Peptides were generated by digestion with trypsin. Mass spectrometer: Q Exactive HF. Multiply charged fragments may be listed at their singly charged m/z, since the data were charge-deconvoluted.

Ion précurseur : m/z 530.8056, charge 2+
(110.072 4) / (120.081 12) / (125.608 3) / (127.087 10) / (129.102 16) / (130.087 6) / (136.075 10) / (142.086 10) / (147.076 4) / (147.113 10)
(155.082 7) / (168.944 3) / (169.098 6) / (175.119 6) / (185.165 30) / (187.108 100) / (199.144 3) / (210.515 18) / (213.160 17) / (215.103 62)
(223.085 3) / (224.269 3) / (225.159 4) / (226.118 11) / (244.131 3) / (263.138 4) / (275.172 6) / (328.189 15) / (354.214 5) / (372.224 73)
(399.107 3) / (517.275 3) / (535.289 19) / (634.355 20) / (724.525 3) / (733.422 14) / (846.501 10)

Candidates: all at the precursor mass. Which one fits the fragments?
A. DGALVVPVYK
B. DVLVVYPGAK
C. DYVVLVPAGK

Option B: DVLVVYPGAK.

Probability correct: 99%
Peak annotations: a2 at 187.108, y4 at 372.224, b2 at 215.103, int(VL-CO) at 185.165, y6 at 634.355, y5 at 535.289, int(VL) at 213.160, y1-H2O at 129.102, b3 at 328.189, y7 at 733.422, int(PGA) at 226.118, int(PG-CO) at 127.087, y1 at 147.113, Y immonium at 136.075, y8 at 846.501, int(PG) at 155.082, y3 at 275.172, y1-NH3 at 130.087, y4-H2O at 354.214, int(VY) at 263.138, int(VV) at 199.144